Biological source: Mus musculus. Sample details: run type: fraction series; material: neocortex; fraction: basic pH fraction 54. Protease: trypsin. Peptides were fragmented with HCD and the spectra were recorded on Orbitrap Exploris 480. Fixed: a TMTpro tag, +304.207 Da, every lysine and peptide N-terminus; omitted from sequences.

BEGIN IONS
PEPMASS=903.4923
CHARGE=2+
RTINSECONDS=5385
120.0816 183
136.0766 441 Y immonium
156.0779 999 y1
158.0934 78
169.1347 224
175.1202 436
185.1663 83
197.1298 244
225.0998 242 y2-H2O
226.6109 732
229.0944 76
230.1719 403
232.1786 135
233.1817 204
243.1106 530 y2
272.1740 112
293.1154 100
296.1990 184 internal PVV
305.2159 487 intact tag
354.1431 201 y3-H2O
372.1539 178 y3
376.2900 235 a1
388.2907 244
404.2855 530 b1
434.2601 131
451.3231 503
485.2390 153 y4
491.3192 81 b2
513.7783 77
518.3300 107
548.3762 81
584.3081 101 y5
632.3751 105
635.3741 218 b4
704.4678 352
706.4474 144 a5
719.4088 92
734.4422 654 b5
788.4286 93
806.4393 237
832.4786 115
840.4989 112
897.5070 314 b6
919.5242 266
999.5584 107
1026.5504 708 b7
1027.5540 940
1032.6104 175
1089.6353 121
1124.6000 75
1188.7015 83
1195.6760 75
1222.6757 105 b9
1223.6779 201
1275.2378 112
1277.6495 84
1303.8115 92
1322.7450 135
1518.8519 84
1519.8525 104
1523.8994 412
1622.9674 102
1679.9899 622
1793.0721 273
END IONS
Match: VSSGVYEPVVIESH - confident
Modifications: only the fixed ones
Calculated monoisotopic mass: 1804.9532 Da
Precursor mass error: +9.3 ppm
Matched intensity: 41%
Backbone bonds with an ion: 11 of 13
From protein: Early estrogen-induced gene 1 protein (Eeig1, Q78T81)
Location: 379-392
Precursor neutral mass: 1804.970 Da